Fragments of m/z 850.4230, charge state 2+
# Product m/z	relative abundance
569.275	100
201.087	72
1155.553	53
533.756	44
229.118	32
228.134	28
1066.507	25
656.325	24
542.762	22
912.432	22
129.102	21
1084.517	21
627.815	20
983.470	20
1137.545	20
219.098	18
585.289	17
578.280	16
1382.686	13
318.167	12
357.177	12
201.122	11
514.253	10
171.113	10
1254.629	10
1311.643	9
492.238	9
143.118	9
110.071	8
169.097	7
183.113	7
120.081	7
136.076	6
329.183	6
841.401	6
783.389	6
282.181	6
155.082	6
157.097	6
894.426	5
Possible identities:
  APITSDPTEATAVGAVEA: 98%
PTMs: none; Theoretical neutral mass: 1698.8312 Da; Bond coverage: 12 of 17; Protein: Pyruvate kinase PKM (PKM, P14618); Taxon: Homo sapiens; Residues whose order the peaks leave open: A1-P2, T4-D6, P7-T8, E17-A18
What each peak is:
  219.098 y2+
  318.167 y3+
  169.097 b2+
  282.181 b3+
  585.289 b6+
  783.389 b8+
  912.432 b9+
  983.470 b10+
  1084.517 b11+
  1155.553 b12+
  1254.629 b13+
  1311.643 b14+
  1382.686 b15+
  201.087 y2-H2O+
  894.426 b9-H2O+
  1066.507 b11-H2O+
  1137.545 b12-H2O+
  129.102 int(VG-CO)
  143.118 int(AV-CO)
  157.097 int(VG)
  171.113 int(AV)
  201.122 int(VE-CO)
  228.134 int(AVG)
  229.118 int(VE)
  329.183 int(TAVG)
  357.177 int(GAVE)
  514.253 int(PITSD)

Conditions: The study's record names Escherichia coli and Homo sapiens. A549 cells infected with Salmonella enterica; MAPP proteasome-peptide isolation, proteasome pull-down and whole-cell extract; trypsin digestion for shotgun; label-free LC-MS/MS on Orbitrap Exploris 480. The sample: strain: A549; material: cells. Proteolytic digestion was not part of the sample preparation. Fragmentation by HCD; spectra measured on Orbitrap Exploris 480.